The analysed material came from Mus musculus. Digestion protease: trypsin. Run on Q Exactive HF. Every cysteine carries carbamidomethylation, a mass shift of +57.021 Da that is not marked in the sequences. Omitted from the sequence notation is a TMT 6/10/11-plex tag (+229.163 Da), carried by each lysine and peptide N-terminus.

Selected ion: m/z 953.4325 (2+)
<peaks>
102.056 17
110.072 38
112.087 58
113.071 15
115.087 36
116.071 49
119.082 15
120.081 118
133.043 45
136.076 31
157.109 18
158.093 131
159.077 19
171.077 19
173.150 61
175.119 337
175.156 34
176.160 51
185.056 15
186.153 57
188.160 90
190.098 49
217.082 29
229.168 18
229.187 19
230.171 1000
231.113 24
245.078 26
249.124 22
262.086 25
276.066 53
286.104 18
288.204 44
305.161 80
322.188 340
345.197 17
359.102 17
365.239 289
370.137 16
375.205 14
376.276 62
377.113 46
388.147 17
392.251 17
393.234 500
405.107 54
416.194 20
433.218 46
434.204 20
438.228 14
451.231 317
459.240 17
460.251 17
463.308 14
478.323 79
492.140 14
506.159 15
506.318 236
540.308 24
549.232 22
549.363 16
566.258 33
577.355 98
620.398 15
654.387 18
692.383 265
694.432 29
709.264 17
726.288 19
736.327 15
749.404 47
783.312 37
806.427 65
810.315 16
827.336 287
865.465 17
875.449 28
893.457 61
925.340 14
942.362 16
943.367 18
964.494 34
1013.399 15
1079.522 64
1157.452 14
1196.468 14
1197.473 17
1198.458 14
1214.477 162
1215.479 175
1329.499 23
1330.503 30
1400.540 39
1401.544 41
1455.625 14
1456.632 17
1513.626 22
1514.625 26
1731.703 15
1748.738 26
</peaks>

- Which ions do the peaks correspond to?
  175.119 = y1 +R; 322.188 = y2 +F; 451.231 = y3 +E; 566.258 = y4 +D; 726.288 = y5 +C; 827.336 = y6 +T; 942.362 = y7 +D; 1013.399 = y8 +A; 1157.452 = y10 +GS; 1214.477 = y11 +G; 1329.499 = y12 +D; 1400.540 = y13 +A; 1513.626 = y14 +L; 393.234 = b1 +Y; 506.318 = b2 +L; 577.355 = b3 +A; 692.383 = b4 +D; 749.404 = b5 +G; 806.427 = b6 +G; 893.457 = b7 +S; 964.494 = b8 +A; 1079.522 = b9 +D; 1455.625 = b12 +TCD; 157.109 = y1-H2O; 158.093 = y1-NH3; 305.161 = y2-NH3; 433.218 = y3-H2O; 434.204 = y3-NH3; 549.232 = y4-NH3; 709.264 = y5-NH3; 810.315 = y6-NH3; 925.340 = y7-NH3; 1196.468 = y11-H2O; 875.449 = b7-H2O; 365.239 = a1; 478.323 = a2; 549.363 = a3; 865.465 = a7; 159.077 = internal-SA; 217.082 = internal-DT; 245.078 = internal-DE; 262.086 = internal-TC; 276.066 = internal-CD; 359.102 = internal-DTC-H2O; 377.113 = internal-DTC; 405.107 = internal-CDE; 492.140 = internal-DTCD; 506.159 = internal-TCDE; 102.056 = imm(E); 112.087 = imm(R-NH3); 120.081 = imm(F); 133.043 = imm(C(cam)); 136.076 = imm(Y); 230.171 = cleaved tag; 943.367 = y7 iso1; 1197.473 = y11-H2O iso1; 1215.479 = y11 iso1; 1330.503 = y12 iso1; 1401.544 = y13 iso1; 1456.632 = b12 iso1; 1514.625 = y14 iso1

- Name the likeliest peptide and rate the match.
  YLADGGSADTCDEFR
ID confidence: 99%

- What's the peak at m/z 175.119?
  m/z 175.119 = y1; the last residue (R), charge 1+.

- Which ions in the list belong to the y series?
  y1, y2, y3, y4, y5, y6, y7, y8, y10, y11, y12, y13 and y14.

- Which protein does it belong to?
  Ankyrin repeat domain-containing protein 2 (Ankrd2, Q9WV06), residues 136 to 150.